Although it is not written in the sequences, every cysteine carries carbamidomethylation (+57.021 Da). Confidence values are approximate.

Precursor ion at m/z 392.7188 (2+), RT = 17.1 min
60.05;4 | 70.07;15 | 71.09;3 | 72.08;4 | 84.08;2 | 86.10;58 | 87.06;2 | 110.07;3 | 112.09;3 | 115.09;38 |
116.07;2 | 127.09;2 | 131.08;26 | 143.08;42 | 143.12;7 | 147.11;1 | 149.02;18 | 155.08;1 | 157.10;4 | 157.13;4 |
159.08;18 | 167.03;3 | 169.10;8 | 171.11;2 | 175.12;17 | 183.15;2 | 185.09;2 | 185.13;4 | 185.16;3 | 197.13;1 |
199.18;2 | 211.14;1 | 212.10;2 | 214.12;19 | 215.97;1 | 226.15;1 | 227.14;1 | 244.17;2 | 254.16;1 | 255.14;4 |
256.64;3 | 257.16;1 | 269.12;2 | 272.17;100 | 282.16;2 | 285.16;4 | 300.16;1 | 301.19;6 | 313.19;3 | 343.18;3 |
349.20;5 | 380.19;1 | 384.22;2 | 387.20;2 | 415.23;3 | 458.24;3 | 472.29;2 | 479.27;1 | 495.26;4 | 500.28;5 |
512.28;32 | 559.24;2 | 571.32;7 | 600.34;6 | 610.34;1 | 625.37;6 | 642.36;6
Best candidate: AAAAIDPR
Probability: 0.99
Mods: none
Elemental formula: C33H57N11O11
Theoretical neutral mass: 783.4239 Da
Error: -1.1 ppm
Bond coverage: 6 of 7
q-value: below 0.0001
Species: Frankia alni
Precursor neutral mass: 783.423 Da
Residues whose order the peaks leave open: none
Annotated peaks: {"175.12": "y1", "272.17": "y2", "387.20": "y3", "500.28": "y4", "571.32": "y5", "642.36": "y6", "143.08": "b2", "214.12": "b3", "285.16": "b4", "254.16": "y2-H2O", "255.14": "y2-NH3", "495.26": "b6-H2O", "115.09": "a2", "157.13": "AI-CO internal", "185.13": "AI internal", "300.16": "AID internal", "70.07": "immonium P", "86.10": "immonium L/I", "112.09": "immonium R-NH3"}

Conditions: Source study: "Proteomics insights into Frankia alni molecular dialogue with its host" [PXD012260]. Sampled organism(s): Frankia alni ACN14a. Sample conditions: strain: ACN14a. Peptides were generated by digestion with trypsin. The data come from Q Exactive.